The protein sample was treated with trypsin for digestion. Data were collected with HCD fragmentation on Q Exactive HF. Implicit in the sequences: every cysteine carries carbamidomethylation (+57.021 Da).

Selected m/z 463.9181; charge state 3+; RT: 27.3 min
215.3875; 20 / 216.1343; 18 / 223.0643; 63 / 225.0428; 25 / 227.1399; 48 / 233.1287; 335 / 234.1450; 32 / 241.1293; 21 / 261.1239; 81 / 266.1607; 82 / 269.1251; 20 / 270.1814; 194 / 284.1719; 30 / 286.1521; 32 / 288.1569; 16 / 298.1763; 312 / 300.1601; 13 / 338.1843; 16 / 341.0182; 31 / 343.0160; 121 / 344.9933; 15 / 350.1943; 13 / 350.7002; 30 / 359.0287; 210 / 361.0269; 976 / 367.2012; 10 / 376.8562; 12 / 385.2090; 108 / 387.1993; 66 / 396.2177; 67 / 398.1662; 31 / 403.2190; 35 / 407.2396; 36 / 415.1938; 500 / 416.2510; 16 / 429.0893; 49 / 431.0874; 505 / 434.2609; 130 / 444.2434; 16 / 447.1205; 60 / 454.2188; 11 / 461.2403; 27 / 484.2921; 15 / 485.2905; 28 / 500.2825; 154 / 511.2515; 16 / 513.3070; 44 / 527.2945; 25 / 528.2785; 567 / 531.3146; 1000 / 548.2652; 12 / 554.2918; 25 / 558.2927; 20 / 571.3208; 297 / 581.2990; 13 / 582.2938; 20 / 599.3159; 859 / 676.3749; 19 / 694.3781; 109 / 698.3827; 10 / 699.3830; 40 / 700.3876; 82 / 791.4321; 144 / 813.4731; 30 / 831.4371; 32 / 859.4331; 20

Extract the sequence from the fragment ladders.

Precursor m/z 463.9181 at 3+ works out to 1388.732 Da neutral mass.

Reading from the C-terminal end, the y series starts at water plus a proton (19.018):
y2 234.1450: +215.1272 = a gap that may be K + S (this step gives no order)
y ion 434.2609: +200.1159 = a gap that may be L/I + S, or T + V (this step gives no order)
y ion 531.3146: +97.0537 = P
y ion 694.3781: +163.0635 = Y
y ion 791.4321: +97.0540 = P
Step from the final y ion to the whole peptide (MH+): 598.31 = a stretch of undetermined residues

b series (read from the N-terminus; start 1.007, a proton):
b2 286.1521: +285.1448 = a gap that may be E + R, or V + W (this step gives no order)
b3 415.1938: +129.0417 = E
b4 528.2785: +113.0847 = L/I
b5 599.3159: +71.0374 = A
b7 859.4331: +260.1172 = a gap that may be L/I + M(+15.99), or P + Y (this step gives no order)

Partial sequence: <gap 285.1448>ELAPYP<gap 200.1159><gap 215.1272>. Read L as L or I.

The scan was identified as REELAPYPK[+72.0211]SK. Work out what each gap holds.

Gap 285.1448 -> RE (285.144)
Gap 200.1159 -> K[+72.0211] (200.116)
Gap 215.1272 -> SK (215.127)
Peptide mass: 1388.730 Da (calculated).

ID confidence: 90%
What each peak is: 234.1450 y2, 434.2609 y3, 531.3146 y4, 266.1607 y4²⁺, 694.3781 y5, 791.4321 y6, 396.2177 y6²⁺, 286.1521 b2, 415.1938 b3, 528.2785 b4, 599.3159 b5, 300.1601 b5²⁺, 859.4331 b7, 216.1343 y2-H2O, 416.2510 y3-H2O, 513.3070 y4-H2O, 269.1251 b2-NH3, 398.1662 b3-NH3, 511.2515 b4-NH3, 581.2990 b5-H2O, 582.2938 b5-NH3, 387.1993 a3, 500.2825 a4, 571.3208 a5, 831.4371 a7, 233.1287 int PY-CO, 261.1239 int PY, 270.1814 int PK[+72.0211]-CO, 288.1569 int K[+72.0211]S, 298.1763 int PK[+72.0211], 367.2012 int PK[+72.0211]S-H2O, 385.2090 int PK[+72.0211]S, 461.2403 int YPK[+72.0211], 558.2927 int PYPK[+72.0211]